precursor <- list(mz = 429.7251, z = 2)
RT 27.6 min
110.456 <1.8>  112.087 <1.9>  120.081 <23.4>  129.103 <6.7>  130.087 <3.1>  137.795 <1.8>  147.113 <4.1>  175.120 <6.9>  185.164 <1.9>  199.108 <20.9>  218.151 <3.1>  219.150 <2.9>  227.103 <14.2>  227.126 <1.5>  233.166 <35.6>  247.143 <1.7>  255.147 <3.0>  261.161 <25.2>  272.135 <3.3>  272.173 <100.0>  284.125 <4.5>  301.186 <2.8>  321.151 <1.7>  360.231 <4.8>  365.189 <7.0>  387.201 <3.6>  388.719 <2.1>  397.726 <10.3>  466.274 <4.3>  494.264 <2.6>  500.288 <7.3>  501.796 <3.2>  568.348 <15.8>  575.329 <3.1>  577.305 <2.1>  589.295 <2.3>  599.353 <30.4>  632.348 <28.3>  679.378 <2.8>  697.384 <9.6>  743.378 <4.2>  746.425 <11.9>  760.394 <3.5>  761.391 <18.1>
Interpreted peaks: 129.10 y1-H2O | 130.09 y1-NH3 | 147.11 y1 | 199.11 a2 | 218.15 y2 | 227.10 b2 | 284.13 b3 | 365.19 y3 | 397.73 prec-CH4SO++ | 494.26 b5 | 568.35 y6-CH4SO | 575.33 y5 | 577.31 b6-CH4SO | 632.35 y6 | 743.38 y7-H2O | 761.39 y7
Putative peptide: PEGPIM(+15.99)AK
Assignment confidence: 99%
Other candidates: none
Modified residues: oxidation on M6
Formula: C37H63N9O12S
Theoretical neutral mass: 857.4317 Da
Neutral mass: 857.436 Da

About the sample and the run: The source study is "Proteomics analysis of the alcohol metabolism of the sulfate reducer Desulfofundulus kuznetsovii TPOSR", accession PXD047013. Source species: Desulfofundulus sp. TPOSR. The study asks which enzymes a newly isolated thermophilic sulfate reducer uses to oxidise methanol, since its methyl transferase operon is incomplete. Cells were grown with sulfate and methanol, ethanol or lactate as electron donor, in medium with or without cobalt and vitamin B12, and whole-cell proteomes were compared by label-free quantification. Sample conditions: strain: TPOSR (DSM 110707); genome: GCF_011393055.1; material: cells; treatment: lactate (20 mM) as electron donor; time: mid-exponential phase. enzyme=trypsin. The fragmentation method was HCD, and the measurements were made on Orbitrap Exploris 480.